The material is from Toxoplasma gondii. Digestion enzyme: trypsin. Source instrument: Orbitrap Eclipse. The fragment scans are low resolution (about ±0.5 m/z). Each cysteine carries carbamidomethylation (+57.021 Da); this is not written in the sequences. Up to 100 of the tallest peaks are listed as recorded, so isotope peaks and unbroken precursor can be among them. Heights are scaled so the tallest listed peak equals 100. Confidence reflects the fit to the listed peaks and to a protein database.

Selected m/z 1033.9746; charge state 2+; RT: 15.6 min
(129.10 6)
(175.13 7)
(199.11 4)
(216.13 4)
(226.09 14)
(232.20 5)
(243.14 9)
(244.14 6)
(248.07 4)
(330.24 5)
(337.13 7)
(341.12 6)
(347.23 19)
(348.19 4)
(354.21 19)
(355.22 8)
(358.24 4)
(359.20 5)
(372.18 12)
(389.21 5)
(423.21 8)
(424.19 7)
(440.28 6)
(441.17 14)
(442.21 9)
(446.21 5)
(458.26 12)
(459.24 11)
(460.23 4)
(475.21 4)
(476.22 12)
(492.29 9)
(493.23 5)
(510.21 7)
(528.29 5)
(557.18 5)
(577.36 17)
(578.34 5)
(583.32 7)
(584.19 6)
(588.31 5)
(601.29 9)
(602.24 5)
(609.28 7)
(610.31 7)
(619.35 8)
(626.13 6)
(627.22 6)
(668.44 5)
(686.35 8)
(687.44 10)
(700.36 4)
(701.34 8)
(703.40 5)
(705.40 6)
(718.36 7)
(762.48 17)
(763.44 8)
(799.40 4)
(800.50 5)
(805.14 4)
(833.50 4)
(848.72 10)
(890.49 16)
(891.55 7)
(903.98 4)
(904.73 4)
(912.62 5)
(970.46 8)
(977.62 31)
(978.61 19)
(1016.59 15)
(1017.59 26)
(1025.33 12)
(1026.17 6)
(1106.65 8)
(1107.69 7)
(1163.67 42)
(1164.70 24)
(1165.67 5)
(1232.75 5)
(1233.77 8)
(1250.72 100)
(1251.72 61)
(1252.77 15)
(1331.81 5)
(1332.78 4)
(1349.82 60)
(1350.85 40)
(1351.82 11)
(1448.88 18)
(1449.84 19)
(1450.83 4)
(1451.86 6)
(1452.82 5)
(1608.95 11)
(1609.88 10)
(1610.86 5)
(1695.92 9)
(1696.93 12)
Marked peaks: [(175.13, "y1 +R"), (347.23, "y3 +TA"), (476.22, "y4 +E"), (577.36, "y5 +T"), (705.40, "y6 +K"), (762.48, "y7 +G"), (833.50, "y8 +A"), (890.49, "y9 +G"), (977.62, "y10 +S"), (1106.65, "y11 +E"), (1163.67, "y12 +G"), (1250.72, "y13 +S"), (1349.82, "y14 +V"), (1448.88, "y15 +V"), (1608.95, "y16 +C"), (805.14, "y16++"), (1695.92, "y17 +S"), (848.72, "y17++"), (912.62, "y18++ +Q"), (244.14, "b2 +EN"), (372.18, "b3 +Q"), (619.35, "b5 +SC"), (718.36, "b6 +V"), (330.24, "y3-NH3"), (458.26, "y4-H2O"), (687.44, "y6-H2O"), (1232.75, "y13-H2O"), (1331.81, "y14-H2O"), (226.09, "b2-H2O"), (354.21, "b3-H2O"), (441.17, "b4-H2O"), (601.29, "b5-H2O"), (700.36, "b6-H2O"), (701.34, "b6-NH3"), (799.40, "b7-H2O"), (800.50, "b7-NH3"), (216.13, "a2"), (1025.33, "parent-H2O++"), (578.34, "y5 iso1"), (763.44, "y7 iso1"), (891.55, "y9 iso1"), (978.61, "y10 iso1"), (1107.69, "y11 iso1"), (1164.70, "y12 iso1"), (1251.72, "y13 iso1"), (1350.85, "y14 iso1"), (1449.84, "y15 iso1"), (1609.88, "y16 iso1")]
Plausible peptides:
#1 ENQSCVVSGESGAGKTETAR | 99%
Chemical formula: C80H135N27O35S; Calculated mass: 2065.9335 Da; Matched intensity: 68%; Bonds covered: 17 of 19; From protein: Myosin H (TGME49_243250, A0A125YQD4); Protein positions: 174-193; Protein's organism: Toxoplasma gondii; Observed mass: 2065.935 Da; Order taken from the database: E1-N2, T18-A19